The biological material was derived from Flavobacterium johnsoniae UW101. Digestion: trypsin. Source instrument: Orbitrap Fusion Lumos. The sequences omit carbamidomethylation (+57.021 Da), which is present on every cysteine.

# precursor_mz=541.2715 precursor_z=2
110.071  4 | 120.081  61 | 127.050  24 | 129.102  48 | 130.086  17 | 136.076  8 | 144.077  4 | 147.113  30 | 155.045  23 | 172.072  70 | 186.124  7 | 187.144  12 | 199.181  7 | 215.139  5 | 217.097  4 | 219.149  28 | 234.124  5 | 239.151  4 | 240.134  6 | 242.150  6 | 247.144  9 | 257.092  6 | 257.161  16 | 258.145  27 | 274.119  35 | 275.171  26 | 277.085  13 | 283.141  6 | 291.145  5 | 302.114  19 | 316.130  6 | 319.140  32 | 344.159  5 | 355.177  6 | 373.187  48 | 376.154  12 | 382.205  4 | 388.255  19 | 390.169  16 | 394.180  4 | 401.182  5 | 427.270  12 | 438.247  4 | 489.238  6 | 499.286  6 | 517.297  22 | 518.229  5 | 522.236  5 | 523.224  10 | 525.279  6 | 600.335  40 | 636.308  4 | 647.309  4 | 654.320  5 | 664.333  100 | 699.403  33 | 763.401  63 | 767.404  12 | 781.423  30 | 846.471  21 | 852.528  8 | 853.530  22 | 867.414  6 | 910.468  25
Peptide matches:
1) GNFVM[+15.9949]EIQK [99%]
Mods: oxidation on M5
Calculated mass: 1080.5274 Da
Error: +1.0 ppm
Intensity explained: 72%
Bonds covered: 7 of 8
Protein: Hypothetical lipoprotein (Fjoh_5022, A5F9U5)
Protein's organism: Flavobacterium johnsoniae
Neutral mass: 1080.528 Da
Order not fixed by the main ion series: G1-N2
Matched peaks:
664.33 → y5
172.07 → b2
763.40 → y6
120.08 → immonium F
129.10 → y1-H2O
600.34 → y5-CH4SO
699.40 → y6-CH4SO
319.14 → b3
147.11 → y1
219.15 → int FV-CO
258.15 → y2-NH3
275.17 → y2
910.47 → y7
155.05 → b2-NH3
517.30 → y4
846.47 → y7-CH4SO
388.26 → y3
302.11 → b3-NH3
130.09 → y1-NH3
257.16 → y2-H2O
390.17 → int M[+15.9949]EI
277.09 → int M[+15.9949]E
376.15 → int VM[+15.9949]E
523.22 → int FVM[+15.9949]E
247.14 → int FV
489.24 → int VM[+15.9949]EI
499.29 → y4-H2O
242.15 → int IQ
291.15 → a3
401.18 → b4-NH3
518.23 → int M[+15.9949]EIQ
382.21 → y6++
394.18 → int FVM[+15.9949]
144.08 → a2
647.31 → y5-NH3